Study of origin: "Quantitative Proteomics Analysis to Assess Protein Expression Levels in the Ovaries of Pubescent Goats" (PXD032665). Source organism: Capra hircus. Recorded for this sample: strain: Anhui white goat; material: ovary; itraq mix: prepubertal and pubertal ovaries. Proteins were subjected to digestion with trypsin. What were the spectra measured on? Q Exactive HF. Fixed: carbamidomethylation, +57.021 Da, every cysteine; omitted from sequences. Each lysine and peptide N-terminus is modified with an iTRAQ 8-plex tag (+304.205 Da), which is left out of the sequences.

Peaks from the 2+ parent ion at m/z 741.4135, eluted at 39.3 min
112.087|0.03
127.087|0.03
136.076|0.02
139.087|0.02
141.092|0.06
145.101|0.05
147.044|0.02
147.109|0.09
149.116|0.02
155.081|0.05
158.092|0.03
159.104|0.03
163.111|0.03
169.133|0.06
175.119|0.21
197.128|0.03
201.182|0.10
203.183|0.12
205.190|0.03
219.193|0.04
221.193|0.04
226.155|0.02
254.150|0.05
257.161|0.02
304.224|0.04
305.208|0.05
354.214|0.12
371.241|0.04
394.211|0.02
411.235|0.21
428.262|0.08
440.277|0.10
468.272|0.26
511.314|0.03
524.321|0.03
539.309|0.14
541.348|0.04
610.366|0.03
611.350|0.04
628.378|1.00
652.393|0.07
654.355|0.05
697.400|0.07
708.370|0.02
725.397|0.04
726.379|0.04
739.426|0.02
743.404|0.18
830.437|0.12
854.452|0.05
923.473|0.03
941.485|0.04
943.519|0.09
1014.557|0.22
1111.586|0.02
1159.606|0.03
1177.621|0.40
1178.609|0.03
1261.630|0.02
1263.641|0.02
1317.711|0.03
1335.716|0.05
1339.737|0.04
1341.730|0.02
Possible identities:
* YALSN[Deamidated]SIGPVR | confident, 99%
Calculated mass: 1480.8192 Da
Intensity explained: 69%
Cleavages seen: 9 of 10
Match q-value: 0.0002
Observed mass: 1480.812 Da
Ion assignments:
112.087|0.03 <immonium R-NH3>
127.087|0.03 <int. GP-CO>
136.076|0.02 <immonium Y>
139.087|0.02 <?>
141.092|0.06 <?>
145.101|0.05 <?>
147.044|0.02 <?>
147.109|0.09 <?>
149.116|0.02 <?>
155.081|0.05 <int. GP>
158.092|0.03 <y1-NH3>
159.104|0.03 <?>
163.111|0.03 <?>
169.133|0.06 <int. PV-CO>
175.119|0.21 <y1>
197.128|0.03 <int. PV>
201.182|0.10 <?>
203.183|0.12 <?>
205.190|0.03 <?>
219.193|0.04 <?>
221.193|0.04 <?>
226.155|0.02 <?>
254.150|0.05 <int. GPV>
257.161|0.02 <y2-NH3>
304.224|0.04 <?>
305.208|0.05 <?>
354.214|0.12 <y3-NH3>
371.241|0.04 <y3>
394.211|0.02 <?>
411.235|0.21 <y4-NH3>
428.262|0.08 <y4>
440.277|0.10 <a1>
468.272|0.26 <b1>
511.314|0.03 <a2>
524.321|0.03 <y5-NH3>
539.309|0.14 <b2>
541.348|0.04 <y5>
610.366|0.03 <y6-H2O>
611.350|0.04 <y6-NH3>
628.378|1.00 <y6>
652.393|0.07 <b3>
654.355|0.05 <?>
697.400|0.07 <?>
708.370|0.02 <?>
725.397|0.04 <y7-H2O>
726.379|0.04 <y7-NH3>
739.426|0.02 <b4>
743.404|0.18 <y7>
830.437|0.12 <y8>
854.452|0.05 <b5>
923.473|0.03 <b6-H2O>
941.485|0.04 <b6>
943.519|0.09 <y9>
1014.557|0.22 <y10>
1111.586|0.02 <b8>
1159.606|0.03 <?>
1177.621|0.40 <?>
1178.609|0.03 <?>
1261.630|0.02 <?>
1263.641|0.02 <?>
1317.711|0.03 <?>
1335.716|0.05 <?>
1339.737|0.04 <?>
1341.730|0.02 <?>